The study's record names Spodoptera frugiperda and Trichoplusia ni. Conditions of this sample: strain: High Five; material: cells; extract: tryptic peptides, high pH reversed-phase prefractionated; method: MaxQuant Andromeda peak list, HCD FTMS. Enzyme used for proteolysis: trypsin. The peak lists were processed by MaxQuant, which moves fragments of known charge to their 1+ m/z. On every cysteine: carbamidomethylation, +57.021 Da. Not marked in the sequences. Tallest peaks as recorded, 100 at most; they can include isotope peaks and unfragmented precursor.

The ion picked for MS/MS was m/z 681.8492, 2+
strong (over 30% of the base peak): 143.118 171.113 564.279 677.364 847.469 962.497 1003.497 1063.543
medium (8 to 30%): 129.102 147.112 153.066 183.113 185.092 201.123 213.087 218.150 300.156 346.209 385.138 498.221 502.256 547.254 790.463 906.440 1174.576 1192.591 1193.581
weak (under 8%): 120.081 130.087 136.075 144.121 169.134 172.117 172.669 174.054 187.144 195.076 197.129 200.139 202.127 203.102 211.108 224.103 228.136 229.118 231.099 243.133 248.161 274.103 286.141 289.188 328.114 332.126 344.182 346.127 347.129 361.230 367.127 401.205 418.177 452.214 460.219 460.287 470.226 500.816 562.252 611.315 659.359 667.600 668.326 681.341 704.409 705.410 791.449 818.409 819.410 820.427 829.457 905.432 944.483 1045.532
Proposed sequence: GIETDGLLW[Dioxidation]GAAK
ID confidence: 0.90
Next best: none found
Molecular formula: C60H95N15O21
Mass error: +0.8 ppm
Matched intensity: 69%
Cleavages seen: 10 of 12
Order not fixed by the main ion series: G1-I2, G6-L7
Peak annotations: a2 143.12, y10 1063.54, y8 847.47, y6 677.36, y9 962.50, b2 171.11, y5 564.28, y11 1192.59, y4 346.21, y11-H2O 1174.58, b3 300.16, y2-NH3 201.12, internal ET-H2O 213.09, y1 147.11, y1-H2O 129.10, y2 218.15, y5-NH3 547.25, b5-H2O 498.22, y10-H2O 1045.53, y9-H2O 944.48, internal ETD-H2O 328.11, y3 289.19, internal ET-CO 203.10, internal ET 231.10, internal TDG 274.10, internal DGL 286.14, b4 401.21, internal LW[Dioxidation]GA 460.22, b7-H2O 668.33, a2 13C 144.12, y1-NH3 130.09, internal IET 344.18, y2-H2O 200.14, internal IE 243.13, internal ETD 346.13, b2 13C 172.12